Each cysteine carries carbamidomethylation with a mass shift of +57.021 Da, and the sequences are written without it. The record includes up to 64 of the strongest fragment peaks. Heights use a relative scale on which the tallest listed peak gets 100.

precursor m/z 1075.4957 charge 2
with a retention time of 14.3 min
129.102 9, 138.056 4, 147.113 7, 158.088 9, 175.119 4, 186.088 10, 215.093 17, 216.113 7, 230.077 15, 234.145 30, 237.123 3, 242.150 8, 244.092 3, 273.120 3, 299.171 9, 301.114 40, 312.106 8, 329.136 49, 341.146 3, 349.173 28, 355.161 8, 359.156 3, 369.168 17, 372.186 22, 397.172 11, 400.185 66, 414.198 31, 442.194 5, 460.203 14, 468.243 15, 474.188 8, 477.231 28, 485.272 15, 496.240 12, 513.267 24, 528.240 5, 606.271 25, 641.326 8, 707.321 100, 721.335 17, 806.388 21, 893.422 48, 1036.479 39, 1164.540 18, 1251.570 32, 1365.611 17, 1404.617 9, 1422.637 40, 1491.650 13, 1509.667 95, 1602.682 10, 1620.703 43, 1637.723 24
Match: VDNALQSGNSQE(me)SVTEQDSK
Match probability: 0.90
Competing matches: -
Elemental formula: C85H140N26O39 | Precursor mass error: -0.1 ppm | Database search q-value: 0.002
Annotated peaks:
147.113: y1
234.145: y2
349.173: y3
477.231: y4
606.271: y5
707.321: y6
806.388: y7
893.422: y8
1036.479: y9
1164.540: y10
1251.570: y11
1365.611: y12
1422.637: y13
1509.667: y14
1637.723: y15
400.185: b4
513.267: b5
641.326: b6
129.102: y1-H2O
460.203: y4-NH3
1404.617: y13-H2O
1491.650: y14-H2O
1620.703: y15-NH3
496.240: b5-NH3
372.186: a4
485.272: a5
186.088: int NA
230.077: int DN
242.150: int LQ
244.092: int QD
273.120: int QSG
299.171: int NAL
301.114: int DNA
341.146: int SQE(me)-H2O
359.156: int SQE(me)
414.198: int DNAL

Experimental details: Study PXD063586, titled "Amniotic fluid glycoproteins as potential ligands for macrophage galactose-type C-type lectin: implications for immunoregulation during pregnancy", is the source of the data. Sample species: Homo sapiens. Protein digestion was performed with trypsin. Data acquired on Orbitrap Exploris 480.